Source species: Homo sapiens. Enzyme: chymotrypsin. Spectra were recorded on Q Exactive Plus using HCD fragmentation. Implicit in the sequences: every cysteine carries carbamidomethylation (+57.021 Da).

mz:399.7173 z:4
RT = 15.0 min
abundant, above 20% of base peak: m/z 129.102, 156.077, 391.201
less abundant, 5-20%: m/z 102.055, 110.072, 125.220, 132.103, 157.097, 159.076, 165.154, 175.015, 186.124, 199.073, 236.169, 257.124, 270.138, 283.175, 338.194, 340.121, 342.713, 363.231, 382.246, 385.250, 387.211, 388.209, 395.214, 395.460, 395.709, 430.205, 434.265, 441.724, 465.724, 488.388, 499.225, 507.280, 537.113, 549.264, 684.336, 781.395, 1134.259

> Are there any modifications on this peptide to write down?
Modifications to report: none.

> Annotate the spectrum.
156.077: y(1)
257.124: y(2)
499.225: y(5)
684.336: y(7)
781.395: y(8)
391.201: y(8)^2
441.724: y(9)^2
549.264: y(12)^2
159.076: b(2)
382.246: b(4)-H2O
395.214: prec-H2O^4
395.460: prec-NH3^4
283.175: internal PGK
110.072: imm(H)
395.709: prec-NH3^4 13C

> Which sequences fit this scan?
  GTKLVGGTTPGKGGQTH: 0.99

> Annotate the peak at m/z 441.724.
The peak at m/z 441.724 is the ion y(9)^2, which here means the last 9 residues (TPGKGGQTH), charge 2+.

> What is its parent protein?
Succinate--CoA ligase [ADP/GDP-forming] subunit alpha, mitochondrial (SUCLG1, P53597), residues 79 to 95.

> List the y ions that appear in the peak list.
y1, y2, y5, y7, y8, y9 and y12.